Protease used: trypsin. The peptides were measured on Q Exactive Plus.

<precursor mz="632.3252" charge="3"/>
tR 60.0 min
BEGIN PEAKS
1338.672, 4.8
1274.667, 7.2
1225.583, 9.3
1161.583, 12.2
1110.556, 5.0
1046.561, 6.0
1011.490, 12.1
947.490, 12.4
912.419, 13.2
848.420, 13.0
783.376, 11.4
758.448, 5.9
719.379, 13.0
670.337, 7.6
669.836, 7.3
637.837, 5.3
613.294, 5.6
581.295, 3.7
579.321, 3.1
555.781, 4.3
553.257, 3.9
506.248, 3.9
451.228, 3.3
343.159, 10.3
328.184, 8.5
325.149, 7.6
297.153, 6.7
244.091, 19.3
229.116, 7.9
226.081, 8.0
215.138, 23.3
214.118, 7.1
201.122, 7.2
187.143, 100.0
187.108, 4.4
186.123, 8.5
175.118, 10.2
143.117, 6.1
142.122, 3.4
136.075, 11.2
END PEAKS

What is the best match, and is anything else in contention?
TLENVLDVVEGM(ox)KFER (99%)

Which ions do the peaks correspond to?
175.118 → y1
186.123 → int. NV-CO
187.143 → a2
201.122 → int. LD-CO
214.118 → int. NV
215.138 → b2
226.081 → int. EN-H2O
229.116 → int. LD
244.091 → int. EN
325.149 → int. ENV-H2O
328.184 → int. VLD
343.159 → int. ENV
451.228 → y3
506.248 → y8++
555.781 → y9++
579.321 → y4
581.295 → y10-CH4SO++
613.294 → y10++
637.837 → y11-CH4SO++
669.836 → y11++
670.337 → y11++ M+1
719.379 → y6-CH4SO
783.376 → y6
848.420 → y7-CH4SO
912.419 → y7
947.490 → y8-CH4SO
1011.490 → y8
1046.561 → y9-CH4SO
1110.556 → y9
1161.583 → y10-CH4SO
1225.583 → y10
1274.667 → y11-CH4SO
1338.672 → y11

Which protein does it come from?
Mitochondria-targeted chaperonin (CPN60_1, B7FQ72), residues 206 to 221.